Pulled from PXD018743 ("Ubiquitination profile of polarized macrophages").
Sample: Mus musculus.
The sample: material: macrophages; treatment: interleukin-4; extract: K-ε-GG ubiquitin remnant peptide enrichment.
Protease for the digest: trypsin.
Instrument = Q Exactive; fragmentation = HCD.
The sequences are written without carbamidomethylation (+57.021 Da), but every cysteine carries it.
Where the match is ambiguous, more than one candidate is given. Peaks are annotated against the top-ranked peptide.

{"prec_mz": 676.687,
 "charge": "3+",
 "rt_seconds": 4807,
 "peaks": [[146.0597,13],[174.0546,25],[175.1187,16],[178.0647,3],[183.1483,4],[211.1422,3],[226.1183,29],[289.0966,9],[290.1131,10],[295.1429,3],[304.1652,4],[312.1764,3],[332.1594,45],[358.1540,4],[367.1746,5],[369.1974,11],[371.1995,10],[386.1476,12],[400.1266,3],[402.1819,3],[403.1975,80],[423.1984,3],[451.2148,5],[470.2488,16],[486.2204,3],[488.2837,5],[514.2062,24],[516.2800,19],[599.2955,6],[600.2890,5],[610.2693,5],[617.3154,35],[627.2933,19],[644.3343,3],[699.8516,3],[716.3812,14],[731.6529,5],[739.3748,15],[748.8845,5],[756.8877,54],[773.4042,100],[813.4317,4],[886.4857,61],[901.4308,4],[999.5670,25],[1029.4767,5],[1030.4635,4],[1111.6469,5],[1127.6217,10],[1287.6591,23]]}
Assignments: 773.4042 (y7), 403.1975 (b3), 886.4857 (y8), 756.8877 (y13^2), 332.1594 (b2), 617.3154 (y5), 226.1183 (PQ internal), 999.5670 (y9), 514.2062 (PQCQ internal), 1287.6591 (y11), 516.2800 (b4), 627.2933 (PQCQL internal), 470.2488 (y4), 175.1187 (y1), 716.3812 (y6), 386.1476 (PQC internal), 369.1974 (y3), 1127.6217 (y10), 290.1131 (W[Dioxidation]A internal), 289.0966 (QC internal), 599.2955 (y5-H2O), 1029.4767 (b8), 488.2837 (a4), 600.2890 (y5-NH3), 304.1652 (a2), 183.1483 (LP-CO internal), 813.4317 (y14^2), 901.4308 (b7), 402.1819 (CQL internal), 699.8516 (y12-NH3^2), 312.1764 (y2), 644.3343 (y11^2), 211.1422 (LP internal)
Proposed sequence: LW[Dioxidation]ALPQCQLLGVFTGHR
Certainty: highly likely
Calculated monoisotopic mass: 2027.0411 Da; Bond coverage: 14 of 16; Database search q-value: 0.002; Neutral mass: 2027.039 Da